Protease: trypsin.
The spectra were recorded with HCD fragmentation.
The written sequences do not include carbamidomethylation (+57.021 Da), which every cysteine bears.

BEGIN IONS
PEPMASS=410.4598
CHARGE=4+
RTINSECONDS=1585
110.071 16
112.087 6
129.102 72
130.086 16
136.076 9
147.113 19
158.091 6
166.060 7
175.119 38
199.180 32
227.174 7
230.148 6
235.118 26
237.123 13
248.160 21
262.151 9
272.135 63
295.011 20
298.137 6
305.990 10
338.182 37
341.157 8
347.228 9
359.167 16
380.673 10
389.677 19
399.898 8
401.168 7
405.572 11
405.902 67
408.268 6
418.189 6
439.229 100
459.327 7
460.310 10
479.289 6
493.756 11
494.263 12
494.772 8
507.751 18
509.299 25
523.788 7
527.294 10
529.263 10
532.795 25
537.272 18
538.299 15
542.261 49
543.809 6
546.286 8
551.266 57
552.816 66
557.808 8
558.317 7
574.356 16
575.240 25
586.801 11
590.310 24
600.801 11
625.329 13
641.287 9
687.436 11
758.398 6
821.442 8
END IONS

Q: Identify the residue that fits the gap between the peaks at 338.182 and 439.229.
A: The gap amounts to 101.047; the matching residue is threonine (T) at residue mass 101.048.

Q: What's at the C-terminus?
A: That is arginine (R).

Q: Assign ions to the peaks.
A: 175.119 (y1), 338.182 (y2), 439.229 (y3), 538.299 (y4), 625.329 (y5), 532.795 (y9++), 590.310 (y10++), 272.135 (b2), 359.167 (b3), 575.240 (b5), 507.751 (b9++), 551.266 (b10++), 600.801 (b11++), 158.091 (y1-NH3), 523.788 (y9-H2O++), 341.157 (b3-H2O), 542.261 (b10-H2O++), 112.087 (immonium R-NH3), 136.076 (immonium Y)

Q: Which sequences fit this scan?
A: RN[Deamidated]STDSRPVSVTYR
How sure: 0.99

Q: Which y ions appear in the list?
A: y1, y2, y3, y4, y5, y9 and y10.

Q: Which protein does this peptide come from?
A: WD repeat-containing protein 20 (WDR20, Q8TBZ3), residues 355 to 368.